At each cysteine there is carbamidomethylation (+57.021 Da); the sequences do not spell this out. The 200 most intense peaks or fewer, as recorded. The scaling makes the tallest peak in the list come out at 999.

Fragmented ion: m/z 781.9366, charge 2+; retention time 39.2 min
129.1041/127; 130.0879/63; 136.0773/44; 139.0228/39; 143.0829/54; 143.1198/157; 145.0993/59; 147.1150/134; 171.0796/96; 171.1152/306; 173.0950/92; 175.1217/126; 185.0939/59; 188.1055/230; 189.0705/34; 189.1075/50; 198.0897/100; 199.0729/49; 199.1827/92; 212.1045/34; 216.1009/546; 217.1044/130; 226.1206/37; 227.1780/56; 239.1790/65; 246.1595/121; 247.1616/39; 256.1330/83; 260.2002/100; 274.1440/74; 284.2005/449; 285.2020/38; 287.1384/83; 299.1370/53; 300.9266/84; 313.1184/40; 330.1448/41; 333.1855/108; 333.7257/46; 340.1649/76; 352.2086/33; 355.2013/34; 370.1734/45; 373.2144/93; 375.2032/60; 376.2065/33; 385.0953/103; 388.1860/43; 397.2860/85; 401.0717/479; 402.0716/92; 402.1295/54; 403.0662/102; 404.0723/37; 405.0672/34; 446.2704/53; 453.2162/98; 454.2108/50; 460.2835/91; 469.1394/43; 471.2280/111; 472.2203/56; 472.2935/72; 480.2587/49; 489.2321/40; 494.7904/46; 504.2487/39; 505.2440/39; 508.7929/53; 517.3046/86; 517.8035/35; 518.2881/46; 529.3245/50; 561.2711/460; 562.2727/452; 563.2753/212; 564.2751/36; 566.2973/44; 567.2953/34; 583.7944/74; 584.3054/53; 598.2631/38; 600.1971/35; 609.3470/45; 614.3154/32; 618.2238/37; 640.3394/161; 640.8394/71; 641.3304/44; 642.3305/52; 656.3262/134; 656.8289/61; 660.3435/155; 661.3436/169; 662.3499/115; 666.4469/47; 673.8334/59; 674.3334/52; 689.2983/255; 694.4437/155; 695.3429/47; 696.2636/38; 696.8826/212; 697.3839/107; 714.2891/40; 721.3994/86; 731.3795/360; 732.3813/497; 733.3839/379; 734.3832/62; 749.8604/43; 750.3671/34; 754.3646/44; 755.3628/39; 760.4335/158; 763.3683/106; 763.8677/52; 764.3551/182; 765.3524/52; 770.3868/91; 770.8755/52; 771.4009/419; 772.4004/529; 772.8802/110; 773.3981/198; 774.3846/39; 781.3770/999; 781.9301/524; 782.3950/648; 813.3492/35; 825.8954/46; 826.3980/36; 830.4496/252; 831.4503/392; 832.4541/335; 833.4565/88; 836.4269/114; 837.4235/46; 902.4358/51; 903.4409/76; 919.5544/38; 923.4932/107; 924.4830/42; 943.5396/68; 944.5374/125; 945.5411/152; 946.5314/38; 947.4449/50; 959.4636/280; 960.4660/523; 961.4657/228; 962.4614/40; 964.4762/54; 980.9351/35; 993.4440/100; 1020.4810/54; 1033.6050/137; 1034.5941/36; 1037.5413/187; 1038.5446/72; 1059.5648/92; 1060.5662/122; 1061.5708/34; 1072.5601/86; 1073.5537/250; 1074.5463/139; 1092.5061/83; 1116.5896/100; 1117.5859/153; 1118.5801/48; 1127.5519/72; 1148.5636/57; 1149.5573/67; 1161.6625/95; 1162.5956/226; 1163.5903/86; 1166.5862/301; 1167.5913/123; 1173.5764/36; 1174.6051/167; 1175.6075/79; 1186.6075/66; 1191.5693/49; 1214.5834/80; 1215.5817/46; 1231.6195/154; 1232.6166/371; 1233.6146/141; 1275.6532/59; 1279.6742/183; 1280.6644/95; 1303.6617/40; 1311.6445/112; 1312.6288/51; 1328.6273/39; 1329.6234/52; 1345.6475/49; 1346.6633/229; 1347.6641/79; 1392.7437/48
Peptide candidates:
* AVIIENYGGKEELK	very strong
Modifications: none
Elemental formula: C70H115N17O23
Calculated monoisotopic mass: 1561.8352 Da
Explained intensity: 15%
Cleavages seen: 9 of 13
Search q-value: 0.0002
Source protein: NADP-dependent oxidoreductase (RAK27_09380, A0AAW9K3T0)
Organism: Carnobacterium maltaromaticum
Precursor neutral mass: 1561.859 Da
Residues the ladder does not order: A1-V2, G8-K10
Peak assignments: y1-18 = 129.1041, y1-17 = 130.0879, immonium Y = 136.0773, a2 = 143.1198, y1 = 147.1150, b2 = 171.1152, y2 = 260.2002, b3 = 284.2005, b3 13C = 285.2020, b4 = 397.2860, y4 = 518.2881, y10^2+ = 583.7944, y11^2+ = 640.3394, y11^2+ 13C = 640.8394, y12^2+ = 696.8826, y12^2+ 13C = 697.3839, y7 = 760.4335, y8 = 923.4932, y9 = 1037.5413, y9 13C = 1038.5446, y10-18 = 1148.5636, y10-17 = 1149.5573, y10 = 1166.5862, y10 13C = 1167.5913, y11 = 1279.6742, b12 = 1303.6617, y12 = 1392.7437
Another precursor seems to contribute: RAGKPLAPGANPSYQDGAFLGEK/3 at m/z 782.08, with y4 = 446.2704, b7 = 694.4437, y7 = 721.3994, y8 = 836.4269, b10 = 919.5544, b11 = 1033.6050, y10 = 1127.5519, y11 = 1214.5834, y12 = 1311.6445

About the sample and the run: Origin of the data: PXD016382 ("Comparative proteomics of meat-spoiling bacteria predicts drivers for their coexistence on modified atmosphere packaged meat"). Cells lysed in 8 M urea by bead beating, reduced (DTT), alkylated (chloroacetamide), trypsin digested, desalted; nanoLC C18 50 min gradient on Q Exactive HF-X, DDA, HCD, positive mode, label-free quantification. Conditions of this sample: material: bacterial cells; medium: meat simulation medium; time: exponential growth phase. For digestion, trypsin was used. Mass spectrometer: Q Exactive HF-X. Fragmentation method: HCD.